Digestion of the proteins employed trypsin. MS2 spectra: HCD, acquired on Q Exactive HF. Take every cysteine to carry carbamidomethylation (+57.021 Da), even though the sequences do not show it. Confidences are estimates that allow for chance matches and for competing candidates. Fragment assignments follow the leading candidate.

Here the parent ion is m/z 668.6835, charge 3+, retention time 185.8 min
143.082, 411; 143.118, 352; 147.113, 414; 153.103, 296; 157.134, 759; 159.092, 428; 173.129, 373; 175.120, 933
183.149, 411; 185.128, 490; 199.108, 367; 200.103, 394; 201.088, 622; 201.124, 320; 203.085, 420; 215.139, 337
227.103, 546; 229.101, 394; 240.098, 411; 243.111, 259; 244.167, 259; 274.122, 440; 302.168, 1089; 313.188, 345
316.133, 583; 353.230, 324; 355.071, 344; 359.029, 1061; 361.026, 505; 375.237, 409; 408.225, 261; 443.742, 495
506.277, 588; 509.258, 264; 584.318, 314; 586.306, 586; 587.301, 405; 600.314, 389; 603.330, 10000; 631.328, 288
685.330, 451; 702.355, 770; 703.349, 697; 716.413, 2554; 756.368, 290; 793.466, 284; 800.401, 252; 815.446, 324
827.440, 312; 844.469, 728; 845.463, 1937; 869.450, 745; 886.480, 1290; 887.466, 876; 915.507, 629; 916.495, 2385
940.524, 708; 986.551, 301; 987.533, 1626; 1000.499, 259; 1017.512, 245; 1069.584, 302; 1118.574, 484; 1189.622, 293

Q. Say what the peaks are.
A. y1 +R at 175.120 | y3 +SI at 375.237 | y4 +M at 506.277 | y5 +P at 603.330 | y5++ at 302.168 | y6 +L at 716.413 | y7 +Q[Deamidated] at 845.463 | y8 +A at 916.495 | y9 +A at 987.533 | y10 +M at 1118.574 | y11 +A at 1189.622 | b2 +AL at 185.128 | b3 +Q at 313.188 | b6 +QNF at 702.355 | b7 +L at 815.446 | b8 +A at 886.480 | b9 +M at 1017.512 | y5-NH3 at 586.306 | y7-H2O at 827.440 | b6-NH3 at 685.330 | b8-NH3 at 869.450 | b9-NH3 at 1000.499 | a2 at 157.134 | int(AA) at 143.082 | int(SI-CO) at 173.129 | int(AQ[Deamidated]) at 201.088 | int(SI) at 201.124 | int(AM) at 203.085 | int(PM) at 229.101 | int(QN) at 243.111 | int(AMA) at 274.122 | int(PMS) at 316.133

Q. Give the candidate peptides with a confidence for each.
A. ALQQNFLAMAAQ[Deamidated]LPMSIR (secure, 98%)